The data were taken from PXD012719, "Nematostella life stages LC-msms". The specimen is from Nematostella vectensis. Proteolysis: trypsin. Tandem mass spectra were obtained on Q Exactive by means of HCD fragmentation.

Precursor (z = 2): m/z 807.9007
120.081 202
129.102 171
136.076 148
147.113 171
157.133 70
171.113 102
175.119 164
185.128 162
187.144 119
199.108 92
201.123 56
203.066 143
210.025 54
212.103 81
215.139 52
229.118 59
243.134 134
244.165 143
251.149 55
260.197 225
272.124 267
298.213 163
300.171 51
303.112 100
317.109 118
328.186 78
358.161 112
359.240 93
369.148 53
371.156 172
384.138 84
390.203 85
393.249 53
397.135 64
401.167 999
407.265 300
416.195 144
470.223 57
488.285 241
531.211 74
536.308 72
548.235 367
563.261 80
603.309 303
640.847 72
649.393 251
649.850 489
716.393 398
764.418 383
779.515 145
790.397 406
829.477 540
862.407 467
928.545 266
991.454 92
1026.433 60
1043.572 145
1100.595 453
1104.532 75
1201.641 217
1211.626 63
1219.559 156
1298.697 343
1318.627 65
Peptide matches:
#1 SDNPTGDVLLDEALR (99%)
Molecular formula: C67H111N19O27
Calculated monoisotopic mass: 1613.7897 Da
Mass error: -1.8 ppm
Bonds covered: 12 of 14
Measured neutral mass: 1613.787 Da
Order not shown by the fragments: S1-D2, A13-L14
Fragment ions: 175.119 = y_1, 203.066 = b_2, 272.124 = int GDV, 317.109 = b_3, 328.186 = int DVL, 358.161 = int LDE, 359.240 = y_3, 371.156 = int PTGD, 397.135 = b_4-NH3, 470.223 = int PTGDV, 488.285 = y_4, 603.309 = y_5, 640.847 = y_12-H2O(2+), 649.850 = y_12(2+), 716.393 = y_6, 829.477 = y_7, 928.545 = y_8, 1043.572 = y_9, 1100.595 = y_10, 1201.641 = y_11, 1298.697 = y_12
Further peaks fit a co-eluting peptide: AILVDLEPGTMDSVR (2+), giving 185.128 = b_2, 298.213 = b_3, 862.407 = y_8, 991.454 = y_9, 1104.532 = y_10, 1219.559 = y_11, 1318.627 = y_12